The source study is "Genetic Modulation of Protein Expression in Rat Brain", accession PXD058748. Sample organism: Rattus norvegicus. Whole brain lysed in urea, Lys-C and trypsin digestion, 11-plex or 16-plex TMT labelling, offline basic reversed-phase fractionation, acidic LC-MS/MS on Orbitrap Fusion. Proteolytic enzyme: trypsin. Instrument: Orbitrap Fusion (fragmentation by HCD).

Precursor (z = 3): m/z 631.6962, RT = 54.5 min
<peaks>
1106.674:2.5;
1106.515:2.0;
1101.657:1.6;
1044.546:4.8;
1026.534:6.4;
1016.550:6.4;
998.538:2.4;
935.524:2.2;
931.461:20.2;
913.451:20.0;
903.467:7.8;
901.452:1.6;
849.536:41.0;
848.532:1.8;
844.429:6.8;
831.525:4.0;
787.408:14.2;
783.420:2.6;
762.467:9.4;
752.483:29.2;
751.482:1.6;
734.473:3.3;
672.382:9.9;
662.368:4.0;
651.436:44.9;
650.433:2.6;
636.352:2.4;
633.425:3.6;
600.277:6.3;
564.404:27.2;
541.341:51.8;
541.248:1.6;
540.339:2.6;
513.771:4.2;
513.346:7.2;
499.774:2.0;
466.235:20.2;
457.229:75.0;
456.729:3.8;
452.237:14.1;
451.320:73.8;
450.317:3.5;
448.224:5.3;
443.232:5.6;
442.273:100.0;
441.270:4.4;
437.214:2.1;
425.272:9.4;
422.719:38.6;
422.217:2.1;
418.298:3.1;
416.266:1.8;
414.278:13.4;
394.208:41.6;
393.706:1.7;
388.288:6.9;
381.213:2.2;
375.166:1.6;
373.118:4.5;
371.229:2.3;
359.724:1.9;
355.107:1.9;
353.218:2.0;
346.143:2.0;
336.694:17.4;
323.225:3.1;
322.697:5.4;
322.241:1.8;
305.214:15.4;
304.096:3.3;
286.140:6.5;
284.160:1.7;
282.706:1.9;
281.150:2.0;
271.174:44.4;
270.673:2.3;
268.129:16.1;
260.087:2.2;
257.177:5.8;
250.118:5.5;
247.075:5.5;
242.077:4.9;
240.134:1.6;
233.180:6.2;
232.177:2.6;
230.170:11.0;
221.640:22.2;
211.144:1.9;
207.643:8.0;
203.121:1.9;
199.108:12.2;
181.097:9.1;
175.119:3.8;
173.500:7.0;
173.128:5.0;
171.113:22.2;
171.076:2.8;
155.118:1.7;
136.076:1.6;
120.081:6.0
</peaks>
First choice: [TMTpro]-HVMDGSLPTSLK[TMTpro] 0.99
Mods: a TMTpro tag on the N-terminus and a TMTpro tag on K12 | Chemical formula: C71[13C]14H143N17[15N]4O24S | Calculated mass: 1892.0687 Da | Error: -1.0 ppm | Explained intensity: 81% | Cleavages seen: 11 of 11 | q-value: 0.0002 | Residues the ladder does not order: none
Explained peaks:
internal PT-CO: 171.11
internal PT-H2O: 181.10
internal PT: 199.11
internal LP: 211.14
b1++: 221.64
internal DGS-H2O: 242.08
internal MD: 247.08
internal DGS: 260.09
internal PTS-H2O: 268.13
b2++: 271.17
y2++: 282.71
internal PTS: 286.14
internal MDG: 304.10
intact tag: 305.21
b3++: 336.69
internal VMD: 346.14
b4++: 394.21
a1: 414.28
y5-H2O++: 416.27
b5++: 422.72
y5++: 425.27
b1: 442.27
y1: 451.32
b6-H2O++: 457.23
b6++: 466.24
a2: 513.35
b7-H2O++: 513.77
b2: 541.34
y2: 564.40
y3-H2O: 633.43
y3: 651.44
b3: 672.38
y4-H2O: 734.47
y4: 752.48
b4: 787.41
y5-H2O: 831.53
b5: 844.43
y5: 849.54
a6: 903.47
b6-H2O: 913.45
b6: 931.46
a7: 1016.55
b7-H2O: 1026.53
b7: 1044.55
y8: 1106.67